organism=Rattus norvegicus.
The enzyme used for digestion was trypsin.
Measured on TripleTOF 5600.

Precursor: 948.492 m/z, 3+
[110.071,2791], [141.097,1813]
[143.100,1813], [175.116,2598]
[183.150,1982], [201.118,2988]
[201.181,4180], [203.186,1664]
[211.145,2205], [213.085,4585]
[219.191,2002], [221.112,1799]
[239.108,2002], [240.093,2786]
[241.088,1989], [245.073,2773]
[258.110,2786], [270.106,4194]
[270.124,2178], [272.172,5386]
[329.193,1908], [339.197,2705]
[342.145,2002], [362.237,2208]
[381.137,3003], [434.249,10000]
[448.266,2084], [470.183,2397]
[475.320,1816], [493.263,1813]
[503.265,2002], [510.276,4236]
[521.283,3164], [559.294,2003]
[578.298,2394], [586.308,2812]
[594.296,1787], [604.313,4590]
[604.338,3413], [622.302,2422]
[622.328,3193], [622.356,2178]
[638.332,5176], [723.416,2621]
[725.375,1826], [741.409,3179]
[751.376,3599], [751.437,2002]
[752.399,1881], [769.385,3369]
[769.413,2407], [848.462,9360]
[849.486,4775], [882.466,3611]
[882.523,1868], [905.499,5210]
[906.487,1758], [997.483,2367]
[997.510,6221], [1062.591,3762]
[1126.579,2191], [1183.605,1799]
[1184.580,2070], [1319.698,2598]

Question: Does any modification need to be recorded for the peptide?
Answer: Yes, it is modified: an iTRAQ 8-plex tag on the N-terminus.

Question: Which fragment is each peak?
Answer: 175.12 = y1 | 272.17 = y2 | 510.28 = y4 | 638.33 = y5 | 848.46 = y7 | 1062.59 = y9 | 1319.70 = y11 | 434.25 = b1 | 521.28 = b2 | 622.33 = b3 | 769.41 = b4 | 882.47 = b5 | 997.51 = b6 | 1126.58 = b7 | 503.27 = b2-18 | 604.31 = b3-18 | 751.38 = b4-18 | 270.11 = int(GPD) | 470.18 = int(PDEQ) | 110.07 = immonium H

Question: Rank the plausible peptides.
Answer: [iTRAQ8plex]-ESTFLDEGPDEQEITPLQHTPR (confidence 99%)

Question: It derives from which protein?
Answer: Microtubule-associated protein 1A (Map1a, P34926), residues 1693 to 1714 (shared; other genes: 1).